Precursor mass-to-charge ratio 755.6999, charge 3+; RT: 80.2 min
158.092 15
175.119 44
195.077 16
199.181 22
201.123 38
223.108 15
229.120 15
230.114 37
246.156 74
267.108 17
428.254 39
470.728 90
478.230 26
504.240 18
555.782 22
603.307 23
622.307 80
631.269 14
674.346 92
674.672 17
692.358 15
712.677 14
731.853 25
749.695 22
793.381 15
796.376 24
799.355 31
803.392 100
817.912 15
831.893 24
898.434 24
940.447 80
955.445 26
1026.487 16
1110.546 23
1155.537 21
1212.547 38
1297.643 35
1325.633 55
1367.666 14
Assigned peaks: {"175.119": "y(1) +R", "246.156": "y(2) +A", "504.240": "y(4) +EE", "603.307": "y(5) +V", "674.346": "y(6) +A", "803.392": "y(7) +E", "940.447": "y(8) +H", "470.728": "y(8) 2+", "1110.546": "y(10) +GL", "555.782": "y(10) 2+", "1367.666": "y(13) +GAE", "817.912": "y(16) 2+ +PAV", "622.307": "y(18) 3+ +ET", "631.269": "b(5)", "799.355": "b(7) +PA", "898.434": "b(8) +V", "955.445": "b(9) +G", "478.230": "b(9) 2+", "1026.487": "b(10) +A", "1155.537": "b(11) +E", "1212.547": "b(12) +G", "1325.633": "b(13) +L", "731.853": "b(14) 2+ +H", "796.376": "b(15) 2+ +E", "831.893": "b(16) 2+ +A", "158.092": "y(1)-NH3", "1297.643": "a(13)", "749.695": "parent-H2O 3+", "201.123": "VE-CO internal", "229.120": "VE internal", "267.108": "HE internal"}
Rank 1: EDRETPAVGAEGLHEAVEEAR 99%
Monoisotopic mass: 2264.0669 Da | Precursor mass error: +4.8 ppm | Intensity explained: 86% | Protein: Trans-Golgi network integral membrane protein 2 (tgn-38, G5EFW0) | Protein positions: 190-210 | Order not fixed by the main ion series: E1-R3, E4-T5, P6-A7

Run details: Species listed for the study: Caenorhabditis elegans and Homo sapiens. Peptides were produced with trypsin as the protease. Fragmentation: HCD; instrument: Q Exactive HF.